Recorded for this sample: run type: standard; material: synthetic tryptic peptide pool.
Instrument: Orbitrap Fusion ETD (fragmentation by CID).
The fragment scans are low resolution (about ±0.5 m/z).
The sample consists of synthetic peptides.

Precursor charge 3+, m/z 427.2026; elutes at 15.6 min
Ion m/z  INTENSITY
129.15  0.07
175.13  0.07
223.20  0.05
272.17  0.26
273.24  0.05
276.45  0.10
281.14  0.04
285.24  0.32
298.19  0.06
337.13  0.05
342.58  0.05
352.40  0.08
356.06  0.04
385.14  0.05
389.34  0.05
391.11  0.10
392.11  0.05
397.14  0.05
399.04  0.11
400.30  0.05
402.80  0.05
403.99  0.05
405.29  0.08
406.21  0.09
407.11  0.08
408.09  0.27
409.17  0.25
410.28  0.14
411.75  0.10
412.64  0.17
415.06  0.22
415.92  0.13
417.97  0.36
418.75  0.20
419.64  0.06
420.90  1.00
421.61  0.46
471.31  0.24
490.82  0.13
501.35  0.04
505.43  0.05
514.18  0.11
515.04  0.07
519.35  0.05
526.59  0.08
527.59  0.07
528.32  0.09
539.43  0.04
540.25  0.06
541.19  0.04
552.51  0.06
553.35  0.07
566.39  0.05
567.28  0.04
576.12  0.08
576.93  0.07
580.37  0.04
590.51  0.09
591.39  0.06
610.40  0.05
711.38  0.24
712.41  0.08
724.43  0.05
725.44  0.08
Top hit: (pyro)-QNLTRDC(cam)HPR 99%
Calculated monoisotopic mass: 1278.5888 Da
Precursor error: -2.2 ppm
Intensity explained: 38%
Bond coverage: 5 of 9
Observed mass: 1278.586 Da
Stretches of unproven order: Q1-L3, R5-D6, C7-H8
Assigned peaks: 420.90: y6²⁺ | 421.61: p-H2O³⁺ | 285.24: y4²⁺ | 272.17: y2 | 711.38: b6 | 471.31: y7²⁺ | 411.75: y6-H2O²⁺ | 712.41: b6 isotope | 175.13: y1 | 553.35: b9²⁺